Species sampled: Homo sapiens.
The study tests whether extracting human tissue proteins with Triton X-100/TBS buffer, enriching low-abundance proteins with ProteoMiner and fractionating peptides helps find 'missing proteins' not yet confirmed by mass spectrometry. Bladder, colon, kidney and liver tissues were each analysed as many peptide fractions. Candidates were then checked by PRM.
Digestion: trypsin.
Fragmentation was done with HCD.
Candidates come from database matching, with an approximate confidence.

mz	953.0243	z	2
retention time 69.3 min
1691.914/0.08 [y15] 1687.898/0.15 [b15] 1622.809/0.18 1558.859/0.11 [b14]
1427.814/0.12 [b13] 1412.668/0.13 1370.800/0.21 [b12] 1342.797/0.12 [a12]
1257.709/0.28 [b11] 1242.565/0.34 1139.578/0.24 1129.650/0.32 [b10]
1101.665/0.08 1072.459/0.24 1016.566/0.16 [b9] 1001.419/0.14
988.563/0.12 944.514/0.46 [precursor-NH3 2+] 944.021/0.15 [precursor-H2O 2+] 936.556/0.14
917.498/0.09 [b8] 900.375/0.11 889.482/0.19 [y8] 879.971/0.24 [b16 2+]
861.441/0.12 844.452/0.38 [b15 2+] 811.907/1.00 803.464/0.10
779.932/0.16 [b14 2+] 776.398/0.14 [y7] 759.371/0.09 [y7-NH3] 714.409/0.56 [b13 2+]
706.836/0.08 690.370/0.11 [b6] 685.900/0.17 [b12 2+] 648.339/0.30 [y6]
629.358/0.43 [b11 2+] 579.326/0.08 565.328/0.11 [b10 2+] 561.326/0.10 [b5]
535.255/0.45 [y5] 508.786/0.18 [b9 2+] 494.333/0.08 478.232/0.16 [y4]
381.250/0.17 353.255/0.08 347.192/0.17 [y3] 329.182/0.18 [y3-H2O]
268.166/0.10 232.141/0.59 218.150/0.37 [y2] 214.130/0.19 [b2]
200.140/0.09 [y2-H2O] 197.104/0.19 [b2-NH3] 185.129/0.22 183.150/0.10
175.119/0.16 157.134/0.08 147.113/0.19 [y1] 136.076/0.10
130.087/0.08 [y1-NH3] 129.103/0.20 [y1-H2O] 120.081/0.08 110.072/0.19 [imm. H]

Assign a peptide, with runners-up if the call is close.
- GRPLHELNVLQLGMEAK: 99%

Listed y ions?
y1, y2, y3, y4, y5, y6, y7, y8 and y15.

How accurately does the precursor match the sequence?
Since the calculated m/z is 953.0224, the error works out to +2.0 ppm.

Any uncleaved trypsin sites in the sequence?
None were missed.

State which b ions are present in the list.
b2, b5, b6, b8, b9, b10, b11, b12, b13, b14, b15 and b16.